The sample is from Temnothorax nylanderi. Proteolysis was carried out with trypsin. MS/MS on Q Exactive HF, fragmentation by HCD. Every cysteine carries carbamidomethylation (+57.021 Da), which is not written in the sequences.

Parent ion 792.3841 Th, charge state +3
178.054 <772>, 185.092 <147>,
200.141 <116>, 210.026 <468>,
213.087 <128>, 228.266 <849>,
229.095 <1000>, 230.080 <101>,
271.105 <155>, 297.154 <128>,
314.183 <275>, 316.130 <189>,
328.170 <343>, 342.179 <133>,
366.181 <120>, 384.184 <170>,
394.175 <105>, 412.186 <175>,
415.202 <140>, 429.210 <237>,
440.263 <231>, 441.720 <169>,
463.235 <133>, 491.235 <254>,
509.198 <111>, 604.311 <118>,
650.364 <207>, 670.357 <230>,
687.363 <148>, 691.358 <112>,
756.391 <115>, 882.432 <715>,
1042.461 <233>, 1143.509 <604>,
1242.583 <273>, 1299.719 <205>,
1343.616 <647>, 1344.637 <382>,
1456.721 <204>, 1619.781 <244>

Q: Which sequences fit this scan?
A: GGNLSPMVYITVTCPDTEGHVK
Conf.: very strong

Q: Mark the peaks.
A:
- y4, 440.263
- y6, 670.357
- y8, 882.432
- y8²⁺, 441.720
- y9, 1042.461
- y10, 1143.509
- y11, 1242.583
- y12, 1343.616
- y13, 1456.721
- y14, 1619.781
- b3, 229.095
- b4, 342.179
- b5, 429.210
- y7-H2O²⁺, 384.184
- b5-NH3, 412.186
- a4, 314.183
- SP internal, 185.092
- PD internal, 213.087
- PMV internal, 328.170
- SPMV internal, 415.202
- PMVY internal, 491.235

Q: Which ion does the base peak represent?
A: The ion b3 accounts for m/z 229.095: the first 3 residues (GGN), charge 1+.

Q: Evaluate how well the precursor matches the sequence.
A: Since the calculated m/z is 792.3838, the error works out to +0.3 ppm.